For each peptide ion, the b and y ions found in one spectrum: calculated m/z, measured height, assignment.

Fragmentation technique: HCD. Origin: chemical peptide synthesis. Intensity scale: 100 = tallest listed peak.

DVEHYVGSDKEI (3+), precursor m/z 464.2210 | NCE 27
add_peak(132.10, 22) y1+
add_peak(215.10, 38) b2+
add_peak(261.14, 6) y2+
add_peak(296.15, 10) y5++
add_peak(322.64, 3) b5++
add_peak(324.66, 4) y6++
add_peak(372.17, 2) b6++
add_peak(374.20, 2) y7++
add_peak(389.24, 16) y3+
add_peak(400.68, 2) b7++
add_peak(481.20, 34) b4+
add_peak(504.27, 20) y4+
add_peak(524.26, 17) y9++
add_peak(588.78, 89) y10++
add_peak(591.30, 25) y5+
add_peak(638.31, 8) y11++
add_peak(644.27, 59) b5+
add_peak(648.32, 100) y6+
add_peak(743.34, 10) b6+
add_peak(747.39, 17) y7+
add_peak(800.36, 6) b7+
add_peak(910.45, 23) y8+
add_peak(1002.42, 2) b9+

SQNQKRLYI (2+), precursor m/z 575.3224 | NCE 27
add_peak(132.10, 5) y1+
add_peak(216.10, 63) b2+
add_peak(295.17, 25) y2+
add_peak(330.14, 11) b3+
add_peak(371.70, 10) b6++
add_peak(408.25, 2) y3+
add_peak(428.24, 17) b7++
add_peak(458.20, 8) b4+
add_peak(467.78, 39) y7++
add_peak(509.78, 100) b8++
add_peak(531.81, 12) y8++
add_peak(564.35, 38) y4+
add_peak(692.45, 29) y5+
add_peak(742.40, 14) b6+
add_peak(820.50, 24) y6+
add_peak(855.48, 15) b7+
add_peak(934.55, 77) y7+
add_peak(1018.54, 5) b8+

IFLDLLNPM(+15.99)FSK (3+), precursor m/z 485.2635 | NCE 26
add_peak(147.11, 4) y1+
add_peak(261.16, 33) b2+
add_peak(313.15, 97) y5++
add_peak(370.18, 12) y6++
add_peak(374.24, 6) b3+
add_peak(381.21, 8) y3+
add_peak(489.27, 67) b4+
add_peak(528.25, 6) y4+
add_peak(602.35, 52) b5+
add_peak(625.30, 100) y5+
add_peak(715.44, 16) b6+
add_peak(739.34, 44) y6+
add_peak(829.48, 5) b7+
add_peak(852.43, 6) y7+
add_peak(965.51, 3) y8+
add_peak(1080.54, 4) y9+

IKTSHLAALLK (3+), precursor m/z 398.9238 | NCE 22
add_peak(147.11, 17) y1+
add_peak(242.19, 7) b2+
add_peak(260.20, 3) y2+
add_peak(284.17, 9) b5++
add_peak(340.71, 9) b6++
add_peak(376.23, 4) b7++
add_peak(383.25, 15) y7++
add_peak(411.75, 7) b8++
add_peak(444.32, 8) y4+
add_peak(468.29, 15) b9++
add_peak(477.29, 100) y9++
add_peak(515.36, 23) y5+
add_peak(524.83, 5) b10++
add_peak(541.34, 81) y10++
add_peak(567.32, 7) b5+
add_peak(628.44, 10) y6+
add_peak(822.48, 5) b8+
add_peak(852.53, 5) y8+
add_peak(935.57, 7) b9+

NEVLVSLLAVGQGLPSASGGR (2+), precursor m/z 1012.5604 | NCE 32
add_peak(175.12, 4) y1+
add_peak(232.14, 2) y2+
add_peak(244.09, 34) b2+
add_peak(289.16, 6) y3+
add_peak(343.16, 60) b3+
add_peak(376.19, 8) y4+
add_peak(447.23, 4) y5+
add_peak(456.25, 32) b4+
add_peak(534.26, 3) y6+
add_peak(555.31, 11) b5+
add_peak(631.32, 77) y7+
add_peak(642.35, 5) b6+
add_peak(744.40, 9) y8+
add_peak(755.43, 7) b7+
add_peak(801.42, 31) y9+
add_peak(868.51, 8) b8+
add_peak(929.48, 15) y10+
add_peak(939.55, 10) b9+
add_peak(986.50, 100) y11+
add_peak(1038.62, 2) b10+
add_peak(1085.57, 42) y12+
add_peak(1156.61, 57) y13+
add_peak(1269.69, 40) y14+
add_peak(1280.72, 2) b13+
add_peak(1382.78, 11) y15+
add_peak(1469.81, 35) y16+
add_peak(1568.88, 13) y17+
add_peak(1681.96, 7) y18+